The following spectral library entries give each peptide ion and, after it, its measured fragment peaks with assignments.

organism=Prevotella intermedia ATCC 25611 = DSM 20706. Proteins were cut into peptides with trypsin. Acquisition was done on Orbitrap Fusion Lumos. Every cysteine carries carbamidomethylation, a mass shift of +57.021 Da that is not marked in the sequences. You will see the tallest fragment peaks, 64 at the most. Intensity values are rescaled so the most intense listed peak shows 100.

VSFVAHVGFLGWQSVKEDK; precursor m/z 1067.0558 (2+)
110.071 17 Imm-H
120.080 20 Imm-F
129.102 29 y1-H2O+
209.103 11 int. AH
209.139 11 int. HV-CO
237.134 11 int. HV
262.140 11 y2+
308.172 16 int. VAH
316.165 39 b3-H2O+
334.176 27 b3+
373.172 22 y3-H2O+
387.203 11
391.182 30 y3+
405.213 19 int. SFVA
405.250 12 a4+
433.245 12 b4+
501.267 8 y4-H2O+
504.282 13 b5+
519.278 47 y4+
542.272 10
554.308 7
596.320 7
613.346 35 a6+
618.346 14 y5+
623.330 12 b6-H2O+
641.341 78 b6+
705.378 29 y6+
712.414 16 a7+
722.398 7 b7-H2O+
740.409 61 b7+
797.427 17 b8+
815.422 30 y14++
833.436 11 y7+
850.942 14 y15++
900.477 8 y16++
916.504 8 a9+
936.494 8 b17++
944.498 22 b9+
974.011 7 y17++
994.008 13 b18++
994.508 18 b18++ 13C
1003.520 9
1019.517 10 y8+
1057.583 19 b10+
1058.055 14 p-H2O++
1058.564 26 p-H2O++ 13C
1076.538 35 y9+
1114.599 16 b11+
1132.578 11
1189.621 16 y10+
1247.605 12
1265.617 8
1300.686 12 b12+
1336.690 12 y11+
1375.701 8 y12-H2O+
1393.711 100 y12+
1428.750 13 b13+
1492.779 45 y13+
1497.763 7 b14-H2O+
1515.774 8 b14+
1596.833 8 b15-H2O+
1614.844 11 b15+
1629.838 28 y14+
1700.876 21 y15+
ID confidence: 0.99

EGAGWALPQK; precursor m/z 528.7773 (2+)
82.058 12
86.097 54 Imm-L/I
98.618 14
99.450 13
102.055 20 a1+
110.072 35
114.132 13
117.040 12
120.081 41
121.187 15
124.840 15
129.102 24 y1-H2O+
133.937 12
136.076 51
147.113 35 y1+
148.885 16
148.892 25
148.900 31
148.907 33
148.914 70
148.931 92
148.939 50
148.946 27
148.954 23
148.961 11
148.968 22
148.975 15
152.870 13
153.697 13
159.092 29 Imm-W
175.120 19
183.113 14
185.999 12
187.072 31 b2+
187.145 41
200.140 15
221.991 12
223.756 12
226.120 34
249.161 15
315.131 18 b4+
372.227 100 y3+
455.207 31
483.200 21 b5-H2O+
485.312 23 y4+
556.349 48 y5+
756.432 18
799.448 21 y7+
829.444 16
942.480 19
ID confidence: 0.99

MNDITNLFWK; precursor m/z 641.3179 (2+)
92.146 6
92.184 7
94.883 7
102.797 8
104.052 74 Imm-M
110.071 23
110.152 8
115.351 8
115.990 8
118.076 8
120.080 25 Imm-F
120.837 10
128.991 9
129.102 35 y1-H2O+
130.086 14 y1-NH3+
131.326 9
136.075 48
143.118 10
143.908 9
147.113 27 y1+
150.643 10
152.677 10
159.092 15 Imm-W
173.128 11
178.247 37
201.069 18
201.123 20
205.049 10
207.324 10
208.144 12
215.139 15 int. IT
229.064 14 b2-NH3+
230.077 24 int. ND
238.482 12
246.091 26 b2+
272.153 14
280.094 13
291.019 12
329.181 20 int. ITN
333.191 40 y2+
361.118 59 b3+
398.205 13
426.526 14
429.179 29
448.800 12
453.126 15
469.285 21
480.262 27 y3+
707.385 16 y5+
788.897 16
808.435 100 y6+
843.963 13
921.521 32 y7+
1036.546 45 y8+
1150.589 35 y9+
1152.553 16
ID confidence: 0.99